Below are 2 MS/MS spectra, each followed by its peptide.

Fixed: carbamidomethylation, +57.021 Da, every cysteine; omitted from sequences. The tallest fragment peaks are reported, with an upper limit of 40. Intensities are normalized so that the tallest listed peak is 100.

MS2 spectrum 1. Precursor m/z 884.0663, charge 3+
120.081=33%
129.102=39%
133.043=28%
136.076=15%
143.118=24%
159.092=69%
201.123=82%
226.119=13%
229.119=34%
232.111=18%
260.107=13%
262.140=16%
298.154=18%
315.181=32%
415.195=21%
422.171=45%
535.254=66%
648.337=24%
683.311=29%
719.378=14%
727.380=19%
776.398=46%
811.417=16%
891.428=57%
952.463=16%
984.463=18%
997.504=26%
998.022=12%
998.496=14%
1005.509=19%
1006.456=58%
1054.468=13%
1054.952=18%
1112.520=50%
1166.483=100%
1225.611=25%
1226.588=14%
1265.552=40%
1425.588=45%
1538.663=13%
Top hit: DIWKPSPCQICVCDN[Deamidated]GAILCDK - almost certain, 99%
Mass error: +2.8 ppm
Marked peaks:
262.140,y2
422.171,y3
535.254,y4
648.337,y5
719.378,y6
776.398,y7
891.428,y8
1006.456,y9
1166.483,y10
1265.552,y11
1425.588,y12
1538.663,y13
229.119,b2
415.195,b3
727.380,b6
984.463,b8
1112.520,b9
1225.611,b10
129.102,y1-H2O
201.123,a2
232.111,internal-CV-CO
260.107,internal-CV
315.181,internal-WK
133.043,C(cam) immonium
159.092,W immonium

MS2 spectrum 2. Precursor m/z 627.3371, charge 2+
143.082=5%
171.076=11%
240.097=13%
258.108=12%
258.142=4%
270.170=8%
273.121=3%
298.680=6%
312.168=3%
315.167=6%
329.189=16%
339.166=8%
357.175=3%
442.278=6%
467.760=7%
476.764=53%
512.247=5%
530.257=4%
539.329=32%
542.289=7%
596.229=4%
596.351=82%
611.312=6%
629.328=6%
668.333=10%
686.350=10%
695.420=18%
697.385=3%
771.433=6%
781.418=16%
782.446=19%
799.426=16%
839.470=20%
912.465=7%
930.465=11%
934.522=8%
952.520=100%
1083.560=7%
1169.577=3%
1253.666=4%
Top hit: GLMP[Oxidation]GSVGPIGPR - almost certain, 99%
Mass error: -0.1 ppm
Marked peaks:
329.189,y3
442.278,y4
539.329,y5
596.351,y6
298.680,y6²⁺
695.420,y7
782.446,y8
839.470,y9
952.520,y10
476.764,y10²⁺
1083.560,y11
542.289,y11²⁺
312.168,y3-NH3
467.760,y10-H2O²⁺
1253.666,precursor
143.082,internal-P[Oxidation]G-CO
171.076,internal-P[Oxidation]G
240.097,internal-P[Oxidation]GS-H2O
258.108,internal-P[Oxidation]GS
357.175,internal-P[Oxidation]GSV

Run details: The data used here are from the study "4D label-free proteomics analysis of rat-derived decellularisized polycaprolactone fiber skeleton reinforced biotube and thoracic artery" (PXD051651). Derived from Rattus norvegicus. Experimental condition: material: decellularized polycaprolactone fiber reinforced biotube. Digestion was done with trypsin. Mass spectrometer: Orbitrap Fusion. Fragmentation method: HCD.